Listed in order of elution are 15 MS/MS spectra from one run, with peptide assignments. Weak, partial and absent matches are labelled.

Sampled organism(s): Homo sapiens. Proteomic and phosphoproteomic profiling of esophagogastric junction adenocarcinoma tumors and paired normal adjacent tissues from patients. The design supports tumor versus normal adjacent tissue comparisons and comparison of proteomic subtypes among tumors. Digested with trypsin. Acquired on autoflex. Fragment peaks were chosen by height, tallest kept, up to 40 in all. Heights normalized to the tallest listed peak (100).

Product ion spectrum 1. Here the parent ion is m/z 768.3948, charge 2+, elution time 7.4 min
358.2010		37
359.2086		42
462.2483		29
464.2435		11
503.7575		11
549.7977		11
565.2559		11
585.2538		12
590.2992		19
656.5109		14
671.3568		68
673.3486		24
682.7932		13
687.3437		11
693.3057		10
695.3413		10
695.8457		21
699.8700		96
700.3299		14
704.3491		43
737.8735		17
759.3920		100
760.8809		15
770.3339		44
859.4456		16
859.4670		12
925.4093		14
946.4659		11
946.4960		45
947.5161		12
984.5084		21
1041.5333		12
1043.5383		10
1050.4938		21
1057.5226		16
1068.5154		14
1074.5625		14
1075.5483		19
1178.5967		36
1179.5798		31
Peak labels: 859.4670 y8+; 946.4960 y9+ +S; 1074.5625 y10+ +Q; 671.3568 y13++ +PGI; 699.8700 y14++ +G; 462.2483 b5+; 590.2992 b6+ +Q; 1050.4938 b11+; 1178.5967 b12+ +K; 695.3413 b14++ +PN; 1057.5226 y10-NH3+; 759.3920 precursor-H2O++
Best candidate: HGPGIQSGTTNKPNK
Confidence: confident
Elemental formula: C64H106N22O22 | Theoretical neutral mass: 1534.7852 Da | Mass error: -6.6 ppm | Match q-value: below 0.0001 | Stretches of unproven order: P3-I5, G8-N11, P13-N14

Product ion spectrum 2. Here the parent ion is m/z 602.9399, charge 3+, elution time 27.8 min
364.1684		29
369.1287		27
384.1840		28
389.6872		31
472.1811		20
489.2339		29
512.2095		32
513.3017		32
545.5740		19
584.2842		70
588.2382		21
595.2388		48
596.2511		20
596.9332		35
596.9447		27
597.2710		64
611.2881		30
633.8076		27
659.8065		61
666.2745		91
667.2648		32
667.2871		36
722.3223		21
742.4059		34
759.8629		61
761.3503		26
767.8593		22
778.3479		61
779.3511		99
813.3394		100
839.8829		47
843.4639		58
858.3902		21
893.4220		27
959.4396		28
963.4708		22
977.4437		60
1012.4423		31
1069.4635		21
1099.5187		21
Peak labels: 364.1684 y3+ +HAH; 595.2388 y5+ +AC[+57.0215]; 666.2745 y6+ +A; 813.3394 y7+ +F; 659.8065 y12++; 759.8629 y14++ +SI; 839.8829 y15++ +C[+57.0215]; 893.4220 b8+; 722.3223 b13++; 472.1811 b4-NH3+; 584.2842 b5-H2O+; 779.3511 b7-NH3+; 389.6872 b7-H2O++; 977.4437 b9-NH3+; 489.2339 b9-NH3++; 633.8076 b12-NH3++; 596.9447 precursor-H2O+++; 597.2710 precursor-NH3+++; 369.1287 internal AC[+57.0215]H
Best candidate: QC[+57.0215]SILHGPTFAAC[+57.0215]HAH
Confidence: confident
Elemental formula: C77H115N25O22S2 | Theoretical neutral mass: 1805.8090 Da | Mass error: -6.1 ppm | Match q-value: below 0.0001 | Stretches of unproven order: S3-I4, L5-P8, A12-C13, H14-H16

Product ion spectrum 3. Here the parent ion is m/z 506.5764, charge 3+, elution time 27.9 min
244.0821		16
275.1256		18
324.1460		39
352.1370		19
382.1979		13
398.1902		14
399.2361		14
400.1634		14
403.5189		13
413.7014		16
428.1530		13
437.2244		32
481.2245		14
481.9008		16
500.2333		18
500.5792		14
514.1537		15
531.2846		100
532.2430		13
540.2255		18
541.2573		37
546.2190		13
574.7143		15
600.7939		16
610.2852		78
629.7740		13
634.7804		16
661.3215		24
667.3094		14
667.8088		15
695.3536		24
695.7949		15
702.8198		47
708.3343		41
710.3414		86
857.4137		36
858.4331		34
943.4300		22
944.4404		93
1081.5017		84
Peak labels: none
Best candidate: no peptide assigned

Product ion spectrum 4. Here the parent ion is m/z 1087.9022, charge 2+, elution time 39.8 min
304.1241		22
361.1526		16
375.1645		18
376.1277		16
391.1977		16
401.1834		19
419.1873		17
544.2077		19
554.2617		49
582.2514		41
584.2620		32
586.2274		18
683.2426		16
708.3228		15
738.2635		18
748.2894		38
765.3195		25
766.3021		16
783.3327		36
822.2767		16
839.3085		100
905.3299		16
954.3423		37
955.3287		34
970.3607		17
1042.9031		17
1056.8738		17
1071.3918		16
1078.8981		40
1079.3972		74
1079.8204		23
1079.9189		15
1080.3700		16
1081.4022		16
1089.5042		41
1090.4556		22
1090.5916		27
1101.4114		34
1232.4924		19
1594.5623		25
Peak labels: 738.2635 y5+; 839.3085 y6+ +T; 954.3423 y7+ +D; 1101.4114 y8+ +F; 419.1873 b4+; 582.2514 b5+ +Y; 783.3327 b7+ +SN; 822.2767 y6-NH3+; 401.1834 b4-H2O+; 765.3195 b7-H2O+; 766.3021 b7-NH3+; 391.1977 a4+; 554.2617 a5+; 1078.8981 precursor-H2O++; 1079.3972 precursor-NH3++; 376.1277 internal TC[+57.0215]N
Best candidate: PGTYYSNC[+57.0215]MFDTC[+57.0215]NC[+57.0215]ER
Confidence: fairly confident
Elemental formula: C88H127N25O32S4 | Theoretical neutral mass: 2173.7962 Da | Mass error: -2.9 ppm | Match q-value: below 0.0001 | Stretches of unproven order: P1-Y4, S6-N7, C8-M9, C13-R17

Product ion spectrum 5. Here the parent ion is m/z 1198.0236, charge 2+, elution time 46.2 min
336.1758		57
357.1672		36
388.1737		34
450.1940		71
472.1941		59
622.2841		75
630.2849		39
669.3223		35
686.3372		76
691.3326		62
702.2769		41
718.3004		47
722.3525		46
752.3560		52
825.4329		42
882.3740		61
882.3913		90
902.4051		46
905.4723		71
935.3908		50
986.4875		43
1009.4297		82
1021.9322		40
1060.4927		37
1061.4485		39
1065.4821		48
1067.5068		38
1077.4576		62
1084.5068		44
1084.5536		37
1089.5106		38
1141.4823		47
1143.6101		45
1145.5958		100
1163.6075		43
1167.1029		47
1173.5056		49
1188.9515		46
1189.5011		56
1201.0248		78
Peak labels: 450.1940 y4+; 622.2841 y6+ +AT; 1009.4297 y9+ +QC[+57.0215]V; 1077.4576 y19++; 1141.4823 y20++ +Q; 686.3372 b6+; 902.4051 b8+ +TD; 1060.4927 b10+ +TG; 669.3223 b6-NH3+; 1189.5011 precursor-NH3++
Best candidate: IQDLDTTDTGYYQC[+57.0215]VATN[+0.9840]GMK
Confidence: doubtful

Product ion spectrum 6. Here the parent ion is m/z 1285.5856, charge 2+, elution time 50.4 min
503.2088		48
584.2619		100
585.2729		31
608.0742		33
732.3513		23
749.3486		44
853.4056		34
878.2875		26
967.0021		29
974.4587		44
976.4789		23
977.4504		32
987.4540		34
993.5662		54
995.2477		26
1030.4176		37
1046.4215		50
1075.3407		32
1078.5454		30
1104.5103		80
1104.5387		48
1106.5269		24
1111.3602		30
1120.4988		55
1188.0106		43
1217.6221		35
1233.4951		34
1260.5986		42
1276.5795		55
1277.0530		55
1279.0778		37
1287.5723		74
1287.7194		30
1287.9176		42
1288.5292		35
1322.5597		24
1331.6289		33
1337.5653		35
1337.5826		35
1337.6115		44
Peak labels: 853.4056 y7+; 1337.5826 y11+; 503.2088 b6+; 749.3486 b8+ +VF; 976.4789 b10+ +NI; 1104.5387 b11+ +Q; 584.2619 b7-H2O+; 1276.5795 precursor-H2O++; 1277.0530 precursor-NH3++
Best candidate: GADSATVFNIQEPEEETANQEYK
Confidence: leaning

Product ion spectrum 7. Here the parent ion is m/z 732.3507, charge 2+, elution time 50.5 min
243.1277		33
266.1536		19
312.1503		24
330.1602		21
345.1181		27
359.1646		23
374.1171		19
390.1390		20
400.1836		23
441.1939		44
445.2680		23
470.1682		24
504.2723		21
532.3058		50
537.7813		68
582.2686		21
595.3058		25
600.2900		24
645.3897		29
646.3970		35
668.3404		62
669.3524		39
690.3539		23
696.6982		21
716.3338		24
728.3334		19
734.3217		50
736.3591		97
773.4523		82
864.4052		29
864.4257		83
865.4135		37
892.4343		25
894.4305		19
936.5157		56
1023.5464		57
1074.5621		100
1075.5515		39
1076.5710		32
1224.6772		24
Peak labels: 504.2723 y4+; 736.3591 y6+ +TM; 864.4257 y7+ +Q; 1074.5621 y9+ +PI; 537.7813 y9++; 390.1390 b4+; 600.2900 b6+ +PI; 728.3334 b7+ +Q; 470.1682 b5-NH3+; 582.2686 b6-H2O+
Best candidate: SGMNPIQTMTEVR
Confidence: leaning

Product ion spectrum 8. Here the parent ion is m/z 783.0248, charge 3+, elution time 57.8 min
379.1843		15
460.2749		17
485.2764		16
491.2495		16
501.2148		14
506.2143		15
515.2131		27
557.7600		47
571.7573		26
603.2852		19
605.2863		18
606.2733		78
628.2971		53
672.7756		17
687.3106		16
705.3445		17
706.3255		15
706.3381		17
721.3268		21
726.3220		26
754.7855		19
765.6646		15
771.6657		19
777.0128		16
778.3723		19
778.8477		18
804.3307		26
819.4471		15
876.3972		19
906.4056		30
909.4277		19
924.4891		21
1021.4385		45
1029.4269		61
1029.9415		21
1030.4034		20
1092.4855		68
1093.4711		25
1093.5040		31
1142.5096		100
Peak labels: 491.2495 y4+; 606.2733 y5+ +N[+0.9840]; 705.3445 y6+ +V; 906.4056 y8+ +NS; 1021.4385 y9+ +D; 1092.4855 y10+ +A; 603.2852 y11++ +L; 1029.4269 b9+; 515.2131 b9++; 1142.5096 b10+ +I; 571.7573 b10++; 628.2971 b11++ +L; 721.3268 b13++ +AD; 506.2143 b9-H2O++; 777.0128 precursor-H2O+++
Best candidate: DLTDGHFENILADNSVN[+0.9840]DQTK
Confidence: leaning
Runners-up: DLTDGHFENILADN[+0.9840]SVNDQTK, doubtful; DLTDGHFENILADNSVNDQ[+0.9840]TK, doubtful

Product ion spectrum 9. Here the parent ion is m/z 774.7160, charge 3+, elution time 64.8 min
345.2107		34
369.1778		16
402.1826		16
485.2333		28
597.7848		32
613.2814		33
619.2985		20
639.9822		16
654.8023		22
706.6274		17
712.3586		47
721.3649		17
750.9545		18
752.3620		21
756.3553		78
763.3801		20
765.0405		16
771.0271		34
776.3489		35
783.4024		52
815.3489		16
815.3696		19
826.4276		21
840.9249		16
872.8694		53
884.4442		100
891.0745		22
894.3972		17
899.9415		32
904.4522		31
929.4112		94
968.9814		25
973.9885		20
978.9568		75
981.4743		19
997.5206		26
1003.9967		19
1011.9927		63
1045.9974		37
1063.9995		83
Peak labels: 485.2333 y4+; 712.3586 y6+ +VQ; 783.4024 y7+ +A; 884.4442 y8+ +T; 997.5206 y9+ +L; 904.4522 y16++; 1011.9927 y18++ +SQ; 597.7848 b11++; 369.1778 b4-H2O+; 654.8023 b12-NH3++
Best candidate: EGISQEALHTQMLTAVQEISH
Confidence: fairly confident
Elemental formula: C98H160N28O35S | Theoretical neutral mass: 2321.1322 Da | Mass error: -2.6 ppm | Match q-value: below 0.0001 | Stretches of unproven order: E1-I3, S4-Q5, E6-Q11, V16-Q17, E18-H21

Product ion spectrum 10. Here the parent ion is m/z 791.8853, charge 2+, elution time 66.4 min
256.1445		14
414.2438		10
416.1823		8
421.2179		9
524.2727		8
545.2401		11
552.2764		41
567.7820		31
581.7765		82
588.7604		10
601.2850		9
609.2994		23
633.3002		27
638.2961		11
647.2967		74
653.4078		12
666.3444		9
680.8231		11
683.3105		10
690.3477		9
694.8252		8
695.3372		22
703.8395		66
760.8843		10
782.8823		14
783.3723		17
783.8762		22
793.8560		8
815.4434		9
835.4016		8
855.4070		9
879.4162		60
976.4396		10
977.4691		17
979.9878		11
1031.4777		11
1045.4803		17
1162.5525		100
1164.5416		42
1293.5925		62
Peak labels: 1031.4777 y9+; 552.2764 b5+; 879.4162 b8+ +PTE; 1162.5525 b10+ +PW; 581.7765 b10++; 1293.5925 b11+ +M; 647.2967 b11++; 703.8395 b12++ +L; 638.2961 b11-H2O++; 694.8252 b12-H2O++; 782.8823 precursor-H2O++; 783.3723 precursor-NH3++; 783.8762 precursor-NH3++ 13C
Best candidate: SVDLHPTEPWMLAS
Confidence: leaning

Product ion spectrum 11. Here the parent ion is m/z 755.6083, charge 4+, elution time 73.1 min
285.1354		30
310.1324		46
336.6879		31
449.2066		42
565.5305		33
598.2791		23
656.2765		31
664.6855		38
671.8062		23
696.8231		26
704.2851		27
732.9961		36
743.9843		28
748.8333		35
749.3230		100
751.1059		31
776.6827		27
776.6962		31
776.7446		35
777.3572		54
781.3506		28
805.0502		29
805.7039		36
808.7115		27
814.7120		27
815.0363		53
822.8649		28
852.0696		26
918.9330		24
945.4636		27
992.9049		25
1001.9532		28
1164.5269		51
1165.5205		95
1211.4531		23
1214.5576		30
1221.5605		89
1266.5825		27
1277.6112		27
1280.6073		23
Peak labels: 285.1354 b2+ +FH; 598.2791 b10++; 748.8333 b13++ +DAD; 1164.5269 b20++; 776.6827 b20+++; 1277.6112 b22++ +LL; 852.0696 b22+++; 449.2066 y4-NH3+; 751.1059 precursor-H2O++++
Best candidate: FHEFHSPALEDADFDNKPMVLLVGQY
Confidence: tentative

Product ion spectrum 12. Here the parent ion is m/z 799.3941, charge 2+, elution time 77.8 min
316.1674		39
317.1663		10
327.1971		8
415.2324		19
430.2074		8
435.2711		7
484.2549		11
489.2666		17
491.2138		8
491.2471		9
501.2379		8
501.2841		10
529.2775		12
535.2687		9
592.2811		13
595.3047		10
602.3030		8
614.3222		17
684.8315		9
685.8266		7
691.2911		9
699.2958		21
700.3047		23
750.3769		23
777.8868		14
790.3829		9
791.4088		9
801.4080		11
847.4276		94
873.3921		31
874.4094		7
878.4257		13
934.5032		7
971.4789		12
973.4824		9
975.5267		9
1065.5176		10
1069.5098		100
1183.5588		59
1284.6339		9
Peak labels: 435.2711 y3+ +LFR; 595.3047 y4+ +C[+57.0215]; 873.3921 y6+ +YD; 1069.5098 y8+ +PV; 535.2687 y8++; 1183.5588 y9+ +N; 592.2811 y9++; 316.1674 b3+ +MAL; 415.2324 b4+ +V; 529.2775 b5+ +N; 501.2841 a5+; 790.3829 precursor-H2O++
Best candidate: MALVNPVYDC[+57.0215]LFR
Confidence: confident
Elemental formula: C72H112N18O19S2 | Theoretical neutral mass: 1596.7793 Da | Mass error: -3.5 ppm | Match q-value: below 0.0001 | Stretches of unproven order: M1-L3, P6-V7, Y8-D9, L11-R13

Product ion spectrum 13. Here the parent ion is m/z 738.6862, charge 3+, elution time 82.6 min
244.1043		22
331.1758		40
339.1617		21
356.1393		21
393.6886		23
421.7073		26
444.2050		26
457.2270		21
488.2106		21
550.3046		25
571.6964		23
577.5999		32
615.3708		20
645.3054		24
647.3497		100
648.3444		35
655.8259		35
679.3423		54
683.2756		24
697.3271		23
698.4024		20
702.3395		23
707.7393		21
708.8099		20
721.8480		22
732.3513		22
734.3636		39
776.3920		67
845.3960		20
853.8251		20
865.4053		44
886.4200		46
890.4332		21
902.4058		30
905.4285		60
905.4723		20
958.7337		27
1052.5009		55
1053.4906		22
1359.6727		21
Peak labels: 550.3046 y4+; 647.3497 y5+ +P; 776.3920 y6+ +E; 905.4285 y7+ +E; 1052.5009 y8+ +F; 886.4200 b11+; 655.8259 y10-H2O++
Best candidate: MGGLAAGADAAYIFEEPFDIR
Confidence: fairly confident
Elemental formula: C100H148N24O31S | Theoretical neutral mass: 2213.0463 Da | Mass error: -4.3 ppm | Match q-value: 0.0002 | Stretches of unproven order: M1-A11, Y12-I13, F18-R21

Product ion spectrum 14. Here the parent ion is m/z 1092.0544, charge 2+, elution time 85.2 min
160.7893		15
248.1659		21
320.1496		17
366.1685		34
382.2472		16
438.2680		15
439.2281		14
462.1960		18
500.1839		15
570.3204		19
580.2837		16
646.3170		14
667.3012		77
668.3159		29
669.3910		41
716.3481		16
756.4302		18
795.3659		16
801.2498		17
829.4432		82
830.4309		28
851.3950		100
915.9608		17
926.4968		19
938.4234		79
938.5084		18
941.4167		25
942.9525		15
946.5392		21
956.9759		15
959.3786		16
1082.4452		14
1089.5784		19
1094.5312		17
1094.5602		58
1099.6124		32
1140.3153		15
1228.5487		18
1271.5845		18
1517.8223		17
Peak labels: 366.1685 y3+ +SPY; 667.3012 y6+ +PGF; 851.3950 y8+ +PS; 938.4234 y9+ +S; 570.3204 b7+; 669.3910 b8+ +V; 756.4302 b9+ +S; 439.2281 b6-H2O+
Best candidate: GGGSVVIVSSIAAFSPSPGFSPY
Confidence: fairly confident
Elemental formula: C101H151N23O31 | Theoretical neutral mass: 2182.0946 Da | Mass error: -0.2 ppm | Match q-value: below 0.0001 | Stretches of unproven order: G1-I7, S10-F14, P16-S17, P18-F20, S21-Y23

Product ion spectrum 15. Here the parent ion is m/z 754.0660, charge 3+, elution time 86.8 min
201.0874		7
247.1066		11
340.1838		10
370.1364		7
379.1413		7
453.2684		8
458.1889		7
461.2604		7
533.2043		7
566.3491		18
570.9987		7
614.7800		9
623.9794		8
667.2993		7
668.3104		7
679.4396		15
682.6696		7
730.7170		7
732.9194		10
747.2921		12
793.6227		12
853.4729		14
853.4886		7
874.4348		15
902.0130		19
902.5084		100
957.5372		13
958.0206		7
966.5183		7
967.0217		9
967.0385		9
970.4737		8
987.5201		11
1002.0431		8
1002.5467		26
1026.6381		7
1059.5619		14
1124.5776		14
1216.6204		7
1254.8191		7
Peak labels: 874.4348 y7+; 987.5201 y8+ +L; 1124.5776 y9+ +H; 853.4886 y14++; 902.0130 y15++ +P; 1002.0431 y17++ +AE; 1059.5619 y18++ +D; 458.1889 b5+; 533.2043 y4-H2O+; 958.0206 y16-NH3++; 453.2684 internal PLEI; 679.4396 internal PLEIIL
Best candidate: AADAEPLEIILHLPLLC[+57.0215]EDK
Confidence: fairly confident
Elemental formula: C101H166N24O32S | Theoretical neutral mass: 2259.1821 Da | Mass error: -2.6 ppm | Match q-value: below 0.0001 | Stretches of unproven order: A4-E5, L7-L11, P14-K20